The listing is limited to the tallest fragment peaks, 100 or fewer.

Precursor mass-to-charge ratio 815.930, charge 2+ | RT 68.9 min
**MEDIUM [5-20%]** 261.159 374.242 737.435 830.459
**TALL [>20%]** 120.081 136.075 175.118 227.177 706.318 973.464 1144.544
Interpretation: ILFLGNPAVSQSNDR [90%]
Modifications: none
Chemical formula: C71H115N21O23
Bond coverage: 6 of 14
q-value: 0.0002
From protein: LacI family transcriptional regulator (NMQ05_16060, A0ACD4B4K3)
Protein positions: 180-194
Residues the ladder does not order: G5-N6, P7-V9, S10-D14
Interpreted peaks:
120.081 → imm. F
175.118 → y1+
227.177 → b2+
261.159 → LF internal
374.242 → b3+
706.318 → y6+
737.435 → b7-H2O+
973.464 → y9+
1144.544 → y11+

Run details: Organism: Microbacterium sp. Conditions of this sample: strain: HG3. Proteins were digested with trypsin. The instrument was Q Exactive HF.